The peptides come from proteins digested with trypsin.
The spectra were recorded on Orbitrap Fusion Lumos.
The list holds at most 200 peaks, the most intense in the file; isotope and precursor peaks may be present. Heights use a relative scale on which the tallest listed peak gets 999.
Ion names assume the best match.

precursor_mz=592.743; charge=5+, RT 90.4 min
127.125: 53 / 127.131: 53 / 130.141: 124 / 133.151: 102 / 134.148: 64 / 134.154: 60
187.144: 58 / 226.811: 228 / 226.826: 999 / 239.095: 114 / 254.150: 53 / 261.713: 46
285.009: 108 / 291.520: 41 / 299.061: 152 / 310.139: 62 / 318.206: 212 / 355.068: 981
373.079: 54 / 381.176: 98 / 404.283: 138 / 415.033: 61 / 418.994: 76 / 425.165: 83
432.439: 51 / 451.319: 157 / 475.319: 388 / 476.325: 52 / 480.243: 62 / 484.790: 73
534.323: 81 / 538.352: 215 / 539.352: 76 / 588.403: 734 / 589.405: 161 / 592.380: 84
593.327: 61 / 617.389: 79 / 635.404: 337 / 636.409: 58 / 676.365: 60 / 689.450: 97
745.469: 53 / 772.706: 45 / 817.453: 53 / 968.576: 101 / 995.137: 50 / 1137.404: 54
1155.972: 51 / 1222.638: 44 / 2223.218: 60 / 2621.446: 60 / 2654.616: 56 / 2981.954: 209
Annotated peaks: y1 451.319 | y2 538.352 | y3 635.404 | y3++ 318.206 | b1 404.283 | b2 475.319 | b3 588.403 | b7 968.576 | y3-H2O 617.389 | internal-PPD 310.139 | internal-PPDA 381.176 | internal-PPDAV 480.243 | internal-PPDAVL 593.327 | reporter 127.125 | reporter 127.131 | reporter 130.141 | reporter 133.151 | reporter 134.148 | reporter 134.154 | b2 M+1 476.325 | y2 M+1 539.352 | b3 M+1 589.405 | y3 M+1 636.409
Leading candidate: [+304.2071]-VALPPDAVLTVTLSDASLADAPSK[+304.2071] [90%]
Mods: a TMTpro tag on the N-terminus and a TMTpro tag on K24 | Molecular formula: C120[13C]14H225N27[15N]4O42 | Explained intensity: 45% | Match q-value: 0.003 | Measured neutral mass: 2958.679 Da